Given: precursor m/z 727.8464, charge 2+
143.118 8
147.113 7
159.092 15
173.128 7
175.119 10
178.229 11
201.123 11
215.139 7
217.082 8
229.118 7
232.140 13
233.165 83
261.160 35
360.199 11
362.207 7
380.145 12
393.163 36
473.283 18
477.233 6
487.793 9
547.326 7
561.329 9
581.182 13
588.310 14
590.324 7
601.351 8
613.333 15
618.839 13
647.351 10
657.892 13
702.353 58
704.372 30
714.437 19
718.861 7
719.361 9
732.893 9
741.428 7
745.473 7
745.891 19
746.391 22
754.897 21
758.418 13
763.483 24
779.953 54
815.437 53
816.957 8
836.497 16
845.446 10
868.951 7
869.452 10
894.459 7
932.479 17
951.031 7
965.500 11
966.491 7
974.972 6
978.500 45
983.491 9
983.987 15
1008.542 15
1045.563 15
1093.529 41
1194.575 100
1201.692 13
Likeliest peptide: VADGM(+15.99)AFGALLPC(+45.99)K (0.90)
PTMs: oxidation on M5 and methylthio (MMTS) blocking on C13; Chemical formula: C63H103N15O18S3; Calculated mass: 1453.6768 Da; Precursor mass error: +1.0 ppm; Bonds covered: 4 of 13; Protein match: Poly [ADP-ribose] polymerase 1 (Parp1, P11103); Precursor neutral mass: 1453.678 Da; Residues whose order the peaks leave open: V1-M5, F7-L11, P12-C13
Labelled peaks:
m/z 143.118: a2
m/z 147.113: y1
m/z 393.163: y3
m/z 894.459: y8
m/z 965.500: y9
Likely interfering peptide: FLTDYLNDLQGR [z=2] - y1 175.119, y2 232.140, b2 261.160, y3 360.199, b3 362.207, y4 473.283, b4 477.233, y5 588.310, y6 702.353, y7 815.437, y8 978.500, y9 1093.529, y10 1194.575

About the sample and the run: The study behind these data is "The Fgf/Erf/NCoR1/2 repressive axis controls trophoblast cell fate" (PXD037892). The sample originates from Mus musculus. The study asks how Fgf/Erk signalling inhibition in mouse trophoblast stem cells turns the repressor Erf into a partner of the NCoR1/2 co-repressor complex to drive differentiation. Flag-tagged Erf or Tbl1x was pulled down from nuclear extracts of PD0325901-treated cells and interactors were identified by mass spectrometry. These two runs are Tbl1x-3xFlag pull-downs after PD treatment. Digestion enzyme: trypsin. The fragments were produced by HCD.